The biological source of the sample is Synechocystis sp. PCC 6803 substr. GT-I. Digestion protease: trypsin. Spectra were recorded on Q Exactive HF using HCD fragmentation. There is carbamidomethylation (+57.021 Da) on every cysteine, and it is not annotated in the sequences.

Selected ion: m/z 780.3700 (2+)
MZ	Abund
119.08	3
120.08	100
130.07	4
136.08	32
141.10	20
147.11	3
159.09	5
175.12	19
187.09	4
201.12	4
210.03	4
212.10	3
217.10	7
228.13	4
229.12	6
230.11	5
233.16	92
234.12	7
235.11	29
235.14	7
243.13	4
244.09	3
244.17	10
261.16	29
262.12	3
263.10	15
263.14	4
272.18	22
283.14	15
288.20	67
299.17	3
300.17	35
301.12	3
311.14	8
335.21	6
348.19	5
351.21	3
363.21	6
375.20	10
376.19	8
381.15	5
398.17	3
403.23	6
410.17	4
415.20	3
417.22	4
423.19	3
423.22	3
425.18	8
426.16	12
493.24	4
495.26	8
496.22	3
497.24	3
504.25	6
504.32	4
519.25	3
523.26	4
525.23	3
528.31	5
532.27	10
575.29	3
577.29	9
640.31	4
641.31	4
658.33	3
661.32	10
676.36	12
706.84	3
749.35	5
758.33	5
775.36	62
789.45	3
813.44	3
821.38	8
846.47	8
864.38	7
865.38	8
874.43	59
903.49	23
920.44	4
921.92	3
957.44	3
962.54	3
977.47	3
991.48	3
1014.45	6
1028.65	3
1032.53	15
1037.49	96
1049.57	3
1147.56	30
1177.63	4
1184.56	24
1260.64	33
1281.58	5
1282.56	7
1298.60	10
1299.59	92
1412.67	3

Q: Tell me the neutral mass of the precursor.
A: 1558.725 Da, where the mass equals 2 times (m/z − 1.00728).

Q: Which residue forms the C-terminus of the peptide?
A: Arginine (R).

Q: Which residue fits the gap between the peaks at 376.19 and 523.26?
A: The distance between the peaks is 147.07, which fits the residue mass of phenylalanine (F), 147.07.

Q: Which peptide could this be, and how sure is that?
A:
1. FLN(deam)FYVNEEDIR (prob. 99%)

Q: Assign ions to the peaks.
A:
120.08,imm(F)
136.08,imm(Y)
175.12,y1
201.12,internal LN(deam)-CO
229.12,internal LN(deam)
233.16,a2
235.11,internal N(deam)F-CO
235.14,internal YV-CO
244.09,internal NE
261.16,b2
263.10,internal N(deam)F
263.14,internal YV
283.14,internal FY-CO
288.20,y2
311.14,internal FY
348.19,a3
376.19,b3
403.23,y3
426.16,internal N(deam)FY
495.26,a4
519.25,y8²⁺
523.26,b4
525.23,internal N(deam)FYV
532.27,y4
661.32,y5
706.84,y11²⁺
758.33,y6-NH3
775.36,y6
874.43,y7
1037.49,y8
1184.56,y9
1281.58,y10-H2O
1282.56,y10-NH3
1299.59,y10
1412.67,y11

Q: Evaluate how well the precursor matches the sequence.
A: The error is -3.2 ppm relative to the theoretical m/z of 780.3725.

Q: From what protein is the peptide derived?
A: Putative sulfur carrier protein slr0821 (slr0821, P74060), residues 74 to 85.

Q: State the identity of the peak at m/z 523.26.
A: m/z 523.26 is identified as b4, representing the first 4 residues (FLNF), charge 1+.

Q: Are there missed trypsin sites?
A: The peptide contains none.